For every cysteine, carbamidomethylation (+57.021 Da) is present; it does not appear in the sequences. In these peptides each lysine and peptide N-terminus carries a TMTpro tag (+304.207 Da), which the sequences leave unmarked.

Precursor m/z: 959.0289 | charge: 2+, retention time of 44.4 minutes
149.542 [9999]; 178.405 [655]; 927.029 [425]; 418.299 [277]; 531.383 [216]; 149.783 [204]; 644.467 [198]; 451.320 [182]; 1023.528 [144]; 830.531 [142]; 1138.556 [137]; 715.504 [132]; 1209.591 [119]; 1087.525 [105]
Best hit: ILIAN[+0.9840]TGM[+15.9949]DTDK, fairly confident, 90%
Calculated monoisotopic mass: 1916.0422 Da
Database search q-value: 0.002
Measured neutral mass: 1916.043 Da
Order taken from the database: T6-D11
Explained peaks: {"451.320": "y1", "1087.525": "y7", "418.299": "b1", "531.383": "b2", "644.467": "b3", "715.504": "b4", "830.531": "b5", "1023.528": "y7-CH4SO", "1138.556": "y8-CH4SO", "1209.591": "y9-CH4SO", "927.029": "prec-CH4SO^2"}

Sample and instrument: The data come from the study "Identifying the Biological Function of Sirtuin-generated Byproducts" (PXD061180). The sample is from Homo sapiens. Experimental condition: strain: HCT116; material: cell lysate; extract: soluble fraction after 48-58 °C heat gradient; multiplexed treatments: water control, O-acetyl-ADP-ribose, ADP-ribose, nicotinamide, NAD, AMP (1 mM each). Digested with trypsin. The spectra come from Orbitrap Fusion Lumos, and fragmentation was by HCD.